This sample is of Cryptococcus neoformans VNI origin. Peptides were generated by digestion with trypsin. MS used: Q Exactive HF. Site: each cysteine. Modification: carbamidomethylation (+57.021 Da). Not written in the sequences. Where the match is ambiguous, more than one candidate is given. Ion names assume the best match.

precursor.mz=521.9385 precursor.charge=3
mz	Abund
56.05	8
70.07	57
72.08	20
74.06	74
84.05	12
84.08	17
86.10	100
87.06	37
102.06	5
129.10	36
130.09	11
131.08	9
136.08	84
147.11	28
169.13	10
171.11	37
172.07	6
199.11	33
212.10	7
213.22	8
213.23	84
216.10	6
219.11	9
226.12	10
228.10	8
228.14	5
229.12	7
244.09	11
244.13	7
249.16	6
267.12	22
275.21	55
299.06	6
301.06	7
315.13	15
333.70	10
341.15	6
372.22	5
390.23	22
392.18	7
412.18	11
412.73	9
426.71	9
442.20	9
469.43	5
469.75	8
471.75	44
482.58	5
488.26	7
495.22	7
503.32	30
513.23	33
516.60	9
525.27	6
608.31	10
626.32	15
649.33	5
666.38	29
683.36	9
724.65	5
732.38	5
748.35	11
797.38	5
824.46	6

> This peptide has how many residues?
14 residues in total.

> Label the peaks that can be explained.
ion	m/z
y1 +K	147.11
y1^2+	74.06
y2 +K	275.21
y3 +D	390.23
y4 +I	503.32
y5 +Y	666.38
y5^2+	333.70
y7 +GT	824.46
y7^2+	412.73
y8^2+ +N	469.75
y12^2+	683.36
y13^3+ +P	488.26
b2 +TP	199.11
b4 +NE	442.20
b5 +A	513.23
b6 +I	626.32
b8 +NG	797.38
y1-H2O	129.10
y1-NH3	130.09
y3-H2O	372.22
b5-H2O	495.22
b6-H2O	608.31
a2	171.11
internal NG	172.07
internal PN	212.10
internal NE-CO	216.10
internal IN	228.14
internal ID	229.12
internal NE	244.09
internal DK	244.13
internal NEA	315.13
internal PNE	341.15
internal YID	392.18
internal PNEA	412.18
internal PNEAI	525.27
imm. P	70.07
imm. E-H2O	84.05
imm. K-NH3	84.08
imm. L/I	86.10
imm. N	87.06
imm. E	102.06
imm. Y	136.08

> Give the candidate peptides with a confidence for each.
TPNEAINGTYIDKK
Certainty: firm, 99%
Other candidates: none close